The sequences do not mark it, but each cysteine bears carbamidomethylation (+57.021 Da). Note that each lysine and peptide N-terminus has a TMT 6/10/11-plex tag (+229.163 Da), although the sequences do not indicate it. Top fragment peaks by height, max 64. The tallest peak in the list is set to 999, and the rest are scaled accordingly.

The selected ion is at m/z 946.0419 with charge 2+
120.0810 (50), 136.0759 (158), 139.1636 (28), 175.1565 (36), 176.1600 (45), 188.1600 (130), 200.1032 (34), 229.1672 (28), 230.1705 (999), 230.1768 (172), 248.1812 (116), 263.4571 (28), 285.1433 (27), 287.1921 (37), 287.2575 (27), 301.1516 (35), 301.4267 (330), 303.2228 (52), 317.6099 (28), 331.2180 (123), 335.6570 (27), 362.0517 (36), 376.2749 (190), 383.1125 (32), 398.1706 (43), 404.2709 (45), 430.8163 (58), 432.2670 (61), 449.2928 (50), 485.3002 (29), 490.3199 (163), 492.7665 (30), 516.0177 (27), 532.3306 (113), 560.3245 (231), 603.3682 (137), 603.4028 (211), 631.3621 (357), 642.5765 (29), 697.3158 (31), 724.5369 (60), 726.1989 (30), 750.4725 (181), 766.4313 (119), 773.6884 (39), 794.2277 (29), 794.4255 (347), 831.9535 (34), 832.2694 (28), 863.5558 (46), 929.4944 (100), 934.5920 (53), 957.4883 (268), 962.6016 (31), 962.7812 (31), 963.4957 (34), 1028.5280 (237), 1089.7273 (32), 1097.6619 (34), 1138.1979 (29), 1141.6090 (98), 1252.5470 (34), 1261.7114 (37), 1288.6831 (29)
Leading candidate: TTQAYYAIFLNK
Conf.: 0.99
Also possible: none found
Chemical formula: C84[13C]8H141N17[15N]2O23; Precursor error: +1.9 ppm; Matched intensity: 71%; Bonds covered: 11 of 11; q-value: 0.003; Protein: Laminin subunit alpha-2 (Lama2, Q60675); Location: 2577-2588; Protein's organism: Mus musculus; Cleavage: one end was not made by the enzyme; Residues the ladder does not order: none
Fragment ions: 120.0810 -> F immonium, 136.0759 -> Y immonium, 200.1032 -> internal-QA, 230.1705 -> intact tag, 301.1516 -> internal-TQA, 303.2228 -> a1, 331.2180 -> b1, 376.2749 -> y1, 398.1706 -> internal-AYY, 404.2709 -> a2, 432.2670 -> b2, 490.3199 -> y2, 532.3306 -> a3, 560.3245 -> b3, 603.3682 -> a4, 603.4028 -> y3, 631.3621 -> b4, 750.4725 -> y4, 766.4313 -> a5, 794.4255 -> b5, 863.5558 -> y5, 929.4944 -> a6, 934.5920 -> y6, 957.4883 -> b6, 1028.5280 -> b7, 1097.6619 -> y7, 1141.6090 -> b8, 1288.6831 -> b9

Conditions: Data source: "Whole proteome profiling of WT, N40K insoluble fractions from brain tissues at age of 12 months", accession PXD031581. In terms of species, the sample is from Mus musculus. Conditions of this sample: run type: fraction series; material: hippocampus; time: 12 months of age; extract: RIPA-insoluble fraction (8 M urea, 2% SDS); tmt mix: wild type and N40K transgenic; fraction: 35. Proteins were digested with trypsin. Fragmentation by HCD; spectra measured on Q Exactive HF.